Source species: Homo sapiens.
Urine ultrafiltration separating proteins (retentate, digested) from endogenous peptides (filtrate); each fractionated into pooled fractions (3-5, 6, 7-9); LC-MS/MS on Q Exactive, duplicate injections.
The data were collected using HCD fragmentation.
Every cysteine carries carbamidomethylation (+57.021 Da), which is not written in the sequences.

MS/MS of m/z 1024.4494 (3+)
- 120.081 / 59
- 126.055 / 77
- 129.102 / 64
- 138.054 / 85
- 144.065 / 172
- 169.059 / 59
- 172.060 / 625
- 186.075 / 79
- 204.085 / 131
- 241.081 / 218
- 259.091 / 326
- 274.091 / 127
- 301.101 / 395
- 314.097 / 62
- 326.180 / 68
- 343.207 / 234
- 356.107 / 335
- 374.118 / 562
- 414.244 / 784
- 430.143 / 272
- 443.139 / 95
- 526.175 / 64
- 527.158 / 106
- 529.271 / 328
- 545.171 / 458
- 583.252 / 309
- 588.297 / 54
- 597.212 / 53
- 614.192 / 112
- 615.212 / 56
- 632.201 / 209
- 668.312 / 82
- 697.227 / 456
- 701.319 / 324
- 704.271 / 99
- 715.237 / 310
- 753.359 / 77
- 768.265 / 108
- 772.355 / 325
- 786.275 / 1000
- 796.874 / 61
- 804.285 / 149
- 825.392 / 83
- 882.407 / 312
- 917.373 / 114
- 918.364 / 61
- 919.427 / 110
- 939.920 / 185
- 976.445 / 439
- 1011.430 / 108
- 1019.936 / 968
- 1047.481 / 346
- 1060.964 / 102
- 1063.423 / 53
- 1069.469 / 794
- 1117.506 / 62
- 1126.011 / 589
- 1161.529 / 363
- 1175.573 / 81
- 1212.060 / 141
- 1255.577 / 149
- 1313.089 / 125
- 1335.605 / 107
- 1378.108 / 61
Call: CEEETTALVCDNGSGLCKAGFAGDDAPRA
Confidence: 0.90
Modified residues: only the fixed ones; Chemical formula: C123H195N37O49S3; Bond coverage: 20 of 28; Protein's organism: Homo sapiens; Observed mass: 3070.326 Da
Annotated peaks:
- 120.081 / 59 <Imm-F>
- 126.055 / 77 <n/a>
- 129.102 / 64 <n/a>
- 138.054 / 85 <n/a>
- 144.065 / 172 <n/a>
- 169.059 / 59 <n/a>
- 172.060 / 625 <n/a>
- 186.075 / 79 <n/a>
- 204.085 / 131 <n/a>
- 241.081 / 218 <int. EE-H2O>
- 259.091 / 326 <int. EE>
- 274.091 / 127 <n/a>
- 301.101 / 395 <n/a>
- 314.097 / 62 <n/a>
- 326.180 / 68 <y(3)-NH3>
- 343.207 / 234 <y(3)>
- 356.107 / 335 <n/a>
- 374.118 / 562 <n/a>
- 414.244 / 784 <y(4)>
- 430.143 / 272 <n/a>
- 443.139 / 95 <n/a>
- 526.175 / 64 <n/a>
- 527.158 / 106 <n/a>
- 529.271 / 328 <y(5)>
- 545.171 / 458 <n/a>
- 583.252 / 309 <n/a>
- 588.297 / 54 <y(12)++>
- 597.212 / 53 <n/a>
- 614.192 / 112 <n/a>
- 615.212 / 56 <n/a>
- 632.201 / 209 <n/a>
- 668.312 / 82 <y(13)++>
- 697.227 / 456 <n/a>
- 701.319 / 324 <y(7)>
- 704.271 / 99 <n/a>
- 715.237 / 310 <n/a>
- 753.359 / 77 <y(15)++>
- 768.265 / 108 <n/a>
- 772.355 / 325 <y(8)>
- 786.275 / 1000 <n/a>
- 796.874 / 61 <y(16)++>
- 804.285 / 149 <n/a>
- 825.392 / 83 <y(17)++>
- 882.407 / 312 <y(18)++>
- 917.373 / 114 <n/a>
- 918.364 / 61 <n/a>
- 919.427 / 110 <y(9)>
- 939.920 / 185 <y(19)++>
- 976.445 / 439 <y(10)>
- 1011.430 / 108 <y(20)-NH3++>
- 1019.936 / 968 <y(20)++>
- 1047.481 / 346 <y(11)>
- 1060.964 / 102 <y(21)-NH3++>
- 1063.423 / 53 <n/a>
- 1069.469 / 794 <y(21)++>
- 1117.506 / 62 <y(22)-NH3++>
- 1126.011 / 589 <y(22)++>
- 1161.529 / 363 <y(23)++>
- 1175.573 / 81 <y(12)>
- 1212.060 / 141 <y(24)++>
- 1255.577 / 149 <n/a>
- 1313.089 / 125 <n/a>
- 1335.605 / 107 <y(13)>
- 1378.108 / 61 <n/a>